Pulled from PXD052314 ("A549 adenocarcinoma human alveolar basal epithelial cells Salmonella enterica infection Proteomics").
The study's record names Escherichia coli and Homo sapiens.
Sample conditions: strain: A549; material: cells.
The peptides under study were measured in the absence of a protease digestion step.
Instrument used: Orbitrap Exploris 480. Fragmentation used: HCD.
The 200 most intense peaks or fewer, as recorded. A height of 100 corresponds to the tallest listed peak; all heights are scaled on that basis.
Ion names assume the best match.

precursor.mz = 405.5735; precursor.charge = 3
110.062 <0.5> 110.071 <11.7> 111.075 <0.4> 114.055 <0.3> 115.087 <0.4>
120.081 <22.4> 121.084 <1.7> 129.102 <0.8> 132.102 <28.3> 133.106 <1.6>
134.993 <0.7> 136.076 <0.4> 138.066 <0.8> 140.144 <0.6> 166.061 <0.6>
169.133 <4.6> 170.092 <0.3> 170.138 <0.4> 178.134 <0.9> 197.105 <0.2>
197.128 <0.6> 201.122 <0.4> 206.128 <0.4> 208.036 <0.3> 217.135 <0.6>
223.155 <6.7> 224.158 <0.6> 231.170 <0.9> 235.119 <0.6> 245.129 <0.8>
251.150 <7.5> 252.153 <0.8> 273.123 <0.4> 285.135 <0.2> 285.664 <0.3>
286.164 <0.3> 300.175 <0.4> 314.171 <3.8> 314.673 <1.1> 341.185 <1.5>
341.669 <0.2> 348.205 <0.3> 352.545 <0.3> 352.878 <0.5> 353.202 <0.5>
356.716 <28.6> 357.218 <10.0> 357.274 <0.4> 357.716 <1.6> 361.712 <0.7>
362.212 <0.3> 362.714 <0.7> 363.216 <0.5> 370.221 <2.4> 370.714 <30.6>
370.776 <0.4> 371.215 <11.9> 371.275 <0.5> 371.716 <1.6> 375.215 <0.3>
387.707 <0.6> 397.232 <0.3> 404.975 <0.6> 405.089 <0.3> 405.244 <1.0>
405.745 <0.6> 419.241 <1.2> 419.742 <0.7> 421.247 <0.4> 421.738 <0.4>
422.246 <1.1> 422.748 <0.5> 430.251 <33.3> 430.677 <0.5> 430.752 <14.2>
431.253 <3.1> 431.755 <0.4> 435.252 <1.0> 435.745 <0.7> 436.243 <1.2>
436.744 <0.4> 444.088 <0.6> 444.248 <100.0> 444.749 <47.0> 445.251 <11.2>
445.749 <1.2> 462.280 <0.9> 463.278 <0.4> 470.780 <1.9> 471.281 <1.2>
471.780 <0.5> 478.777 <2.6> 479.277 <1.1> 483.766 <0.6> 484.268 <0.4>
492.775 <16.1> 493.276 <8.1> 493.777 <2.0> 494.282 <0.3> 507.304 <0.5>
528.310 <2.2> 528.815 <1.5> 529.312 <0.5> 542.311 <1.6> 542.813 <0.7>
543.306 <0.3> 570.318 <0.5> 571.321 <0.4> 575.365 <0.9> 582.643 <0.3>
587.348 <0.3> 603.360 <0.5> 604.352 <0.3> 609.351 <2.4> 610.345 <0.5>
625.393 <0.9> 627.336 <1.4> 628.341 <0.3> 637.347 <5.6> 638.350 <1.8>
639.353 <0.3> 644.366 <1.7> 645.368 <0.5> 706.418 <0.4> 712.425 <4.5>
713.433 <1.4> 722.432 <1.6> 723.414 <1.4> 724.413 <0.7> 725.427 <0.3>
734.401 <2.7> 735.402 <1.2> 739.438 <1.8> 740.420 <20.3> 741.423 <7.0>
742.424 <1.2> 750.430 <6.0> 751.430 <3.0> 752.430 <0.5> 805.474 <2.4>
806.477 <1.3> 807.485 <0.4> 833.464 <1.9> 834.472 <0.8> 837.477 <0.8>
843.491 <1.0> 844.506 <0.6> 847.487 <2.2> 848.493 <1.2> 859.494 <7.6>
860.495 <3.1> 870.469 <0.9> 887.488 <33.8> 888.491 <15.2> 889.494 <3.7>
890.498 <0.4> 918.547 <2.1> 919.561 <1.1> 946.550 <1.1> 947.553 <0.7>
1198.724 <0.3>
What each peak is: 132.102 y1 +L; 231.170 y2 +V; 251.150 b2 +HL; 570.318 b4 +YR; 285.664 b4²⁺; 627.336 b5 +G; 314.171 b5²⁺; 740.420 b6 +I; 370.714 b6²⁺; 887.488 b7 +F; 444.248 b7²⁺; 492.775 b8²⁺ +P; 542.311 b9²⁺ +V; 361.712 b6-H2O²⁺; 870.469 b7-NH3; 483.766 b8-H2O²⁺; 223.155 a2; 712.425 a6; 859.494 a7; 169.133 int. PV-CO; 197.128 int. PV; 217.135 int. FP-CO; 245.129 int. FP; 110.071 imm(H); 120.081 imm(F); 136.076 imm(Y); 111.075 imm(H) isotope; 121.084 imm(F) isotope; 133.106 y1 isotope; 170.138 int. PV-CO isotope; 224.158 a2 isotope; 252.153 b2 isotope; 314.673 b5²⁺ isotope; 362.212 b6-H2O²⁺ isotope; 371.215 b6²⁺ isotope; 371.716 b6²⁺ 2nd isotope; 444.749 b7²⁺ isotope; 445.251 b7²⁺ 2nd isotope; 445.749 b7²⁺ 3rd isotope; 484.268 b8-H2O²⁺ isotope; 493.276 b8²⁺ isotope; 493.777 b8²⁺ 2nd isotope; 494.282 b8²⁺ 3rd isotope; 542.813 b9²⁺ isotope; 628.341 b5 isotope; 713.433 a6 isotope; 741.423 b6 isotope; 742.424 b6 2nd isotope; 860.495 a7 isotope; 888.491 b7 isotope; 889.494 b7 2nd isotope; 890.498 b7 3rd isotope
Sequences that fit: {"HLYRGIFPVL": "99%"}
Modifications: none
Formula: C60H91N15O12
Calculated monoisotopic mass: 1213.6972 Da
Mass error: +1.2 ppm
Share of listed intensity explained: 70%
Bond coverage: 7 of 9
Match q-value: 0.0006
Source protein: Pyruvate kinase PKM (PKM, P14618)
Location: 464-473
Taxon: Homo sapiens
Precursor neutral mass: 1213.699 Da
Stretches of unproven order: H1-L2, Y3-R4